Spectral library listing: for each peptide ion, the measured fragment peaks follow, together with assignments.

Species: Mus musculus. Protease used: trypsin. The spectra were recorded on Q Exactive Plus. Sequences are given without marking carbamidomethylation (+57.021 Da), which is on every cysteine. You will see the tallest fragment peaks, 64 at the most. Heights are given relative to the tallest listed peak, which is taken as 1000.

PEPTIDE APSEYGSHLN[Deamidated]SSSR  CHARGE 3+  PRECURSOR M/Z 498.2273
[
551.243, 1000 "y5"
136.076, 950 "imm. Y"
436.215, 663 "y4"
110.072, 661 "imm. H"
734.332, 631
235.144, 621
141.102, 539 "a2"
129.102, 536
664.323, 531 "y6"
175.119, 492 "y1"
753.351, 396
881.390, 332
120.081, 330
147.113, 296
169.097, 283 "b2"
215.139, 275
662.792, 254 "y12^2"
199.181, 241
217.082, 234 "int SE"
794.352, 225
157.097, 225 "int PS-CO"
554.754, 209 "y10^2"
945.439, 193 "y9"
189.087, 181 "int SE-CO"
173.129, 181
243.134, 168
776.350, 159
130.086, 159
801.375, 158
191.118, 157
715.405, 128
158.092, 127 "y1-NH3"
401.195, 126 "y7^2"
489.243, 125
185.092, 125 "int PS"
652.302, 116
647.313, 112
116.071, 107
666.309, 106
646.311, 102 "y6-H2O"
697.399, 102
889.386, 101
884.360, 99
404.224, 97
796.429, 97
171.113, 95
473.224, 94 "y9^2"
129.066, 91
201.123, 91
833.396, 90
864.375, 88
167.081, 88 "int PS-H2O"
562.285, 87
112.087, 85 "imm. R-NH3"
793.346, 85
171.076, 60
201.086, 59
251.150, 58 "int HL"
774.337, 54
758.314, 54
619.276, 53 "y11^2"
256.129, 53 "b3"
155.082, 53
219.112, 53
]
Probability: 99%